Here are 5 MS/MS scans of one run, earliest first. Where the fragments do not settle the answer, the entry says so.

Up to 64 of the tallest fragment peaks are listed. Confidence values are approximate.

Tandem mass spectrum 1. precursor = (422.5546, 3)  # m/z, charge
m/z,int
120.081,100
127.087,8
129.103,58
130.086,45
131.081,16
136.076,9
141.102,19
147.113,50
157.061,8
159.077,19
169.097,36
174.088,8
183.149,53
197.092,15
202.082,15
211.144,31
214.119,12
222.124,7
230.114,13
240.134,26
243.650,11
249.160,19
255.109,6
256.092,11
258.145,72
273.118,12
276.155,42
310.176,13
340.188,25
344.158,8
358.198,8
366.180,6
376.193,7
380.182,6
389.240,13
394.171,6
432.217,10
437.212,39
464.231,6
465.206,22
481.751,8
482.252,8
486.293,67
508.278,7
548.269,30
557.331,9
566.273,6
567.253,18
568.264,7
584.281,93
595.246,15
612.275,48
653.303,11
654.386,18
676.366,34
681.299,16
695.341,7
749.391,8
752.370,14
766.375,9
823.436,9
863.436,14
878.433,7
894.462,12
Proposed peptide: unidentified
Measured neutral mass: 1264.642 Da

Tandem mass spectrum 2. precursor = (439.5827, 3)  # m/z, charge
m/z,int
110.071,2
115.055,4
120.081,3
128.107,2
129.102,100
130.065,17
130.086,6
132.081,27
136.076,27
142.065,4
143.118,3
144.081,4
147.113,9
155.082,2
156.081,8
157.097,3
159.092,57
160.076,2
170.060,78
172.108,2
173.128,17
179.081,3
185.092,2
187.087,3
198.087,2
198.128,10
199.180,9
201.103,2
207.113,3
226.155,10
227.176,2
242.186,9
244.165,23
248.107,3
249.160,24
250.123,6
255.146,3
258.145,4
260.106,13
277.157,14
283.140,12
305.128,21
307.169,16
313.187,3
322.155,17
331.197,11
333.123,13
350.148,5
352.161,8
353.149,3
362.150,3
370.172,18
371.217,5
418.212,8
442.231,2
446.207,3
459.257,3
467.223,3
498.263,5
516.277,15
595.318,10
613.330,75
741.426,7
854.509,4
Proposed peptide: unassigned
Measured neutral mass: 1315.726 Da

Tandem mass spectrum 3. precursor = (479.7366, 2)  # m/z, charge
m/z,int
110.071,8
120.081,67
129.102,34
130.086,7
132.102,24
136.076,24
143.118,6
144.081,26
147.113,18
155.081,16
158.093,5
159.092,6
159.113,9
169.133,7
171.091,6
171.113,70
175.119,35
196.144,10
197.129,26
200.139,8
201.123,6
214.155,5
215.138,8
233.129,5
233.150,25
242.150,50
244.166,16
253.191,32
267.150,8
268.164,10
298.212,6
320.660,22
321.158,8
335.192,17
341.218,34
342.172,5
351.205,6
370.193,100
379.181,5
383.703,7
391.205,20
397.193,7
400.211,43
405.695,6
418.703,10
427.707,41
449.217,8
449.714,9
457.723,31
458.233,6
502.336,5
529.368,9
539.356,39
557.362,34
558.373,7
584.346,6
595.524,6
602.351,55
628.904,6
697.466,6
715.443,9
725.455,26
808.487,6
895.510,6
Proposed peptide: unidentified
Measured neutral mass: 957.459 Da

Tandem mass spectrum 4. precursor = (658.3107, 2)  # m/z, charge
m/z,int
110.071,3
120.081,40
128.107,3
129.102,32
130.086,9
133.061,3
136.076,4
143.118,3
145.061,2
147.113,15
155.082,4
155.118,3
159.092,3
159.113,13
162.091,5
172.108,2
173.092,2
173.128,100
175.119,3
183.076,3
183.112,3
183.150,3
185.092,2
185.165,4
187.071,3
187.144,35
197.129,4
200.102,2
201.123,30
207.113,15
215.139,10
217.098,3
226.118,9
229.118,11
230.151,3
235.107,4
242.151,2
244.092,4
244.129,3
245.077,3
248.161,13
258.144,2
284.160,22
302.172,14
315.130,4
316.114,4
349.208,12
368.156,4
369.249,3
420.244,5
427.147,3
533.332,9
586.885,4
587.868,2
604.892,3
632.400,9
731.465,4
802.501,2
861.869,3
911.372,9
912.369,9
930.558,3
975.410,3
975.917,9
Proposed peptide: none found
Measured neutral mass: 1314.607 Da
Several fragments fit a peptide of similar m/z: TVTIQAADKDQAVVLATTK (3+), giving y1 147.11, b2 201.12, y2 248.16, b3 302.17, y3 349.21, y4 420.24, y5 533.33, y6 632.40, y7 731.47, y8 802.50, y9 930.56

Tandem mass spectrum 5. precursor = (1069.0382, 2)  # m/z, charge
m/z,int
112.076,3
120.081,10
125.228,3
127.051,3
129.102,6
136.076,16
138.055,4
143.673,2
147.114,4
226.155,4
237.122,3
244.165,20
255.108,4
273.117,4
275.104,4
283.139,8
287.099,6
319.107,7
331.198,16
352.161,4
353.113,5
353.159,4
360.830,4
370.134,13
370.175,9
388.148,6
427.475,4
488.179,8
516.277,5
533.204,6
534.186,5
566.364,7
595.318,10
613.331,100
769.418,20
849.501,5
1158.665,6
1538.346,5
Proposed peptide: none found
Measured neutral mass: 2136.062 Da

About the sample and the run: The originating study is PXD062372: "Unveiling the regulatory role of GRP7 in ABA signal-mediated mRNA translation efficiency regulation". Biological source: Arabidopsis thaliana. Anti-FLAG immunoprecipitation from three-day-old seedlings; elution in SDS buffer, Coomassie gel, in-gel DTT reduction, iodoacetamide alkylation, trypsin digestion, acetonitrile peptide extraction; nanoLC-MS/MS on Q Exactive. Experimental condition: material: seedlings, 3 days old; strain: Col-0; genotype: pACTIN2::FLAG-eL18y transgenic; extract: anti-FLAG immunoprecipitate; method: in-gel digest, nanoLC-MS/MS Q Exactive. The proteins underwent trypsin digestion. Fragmentation method: HCD.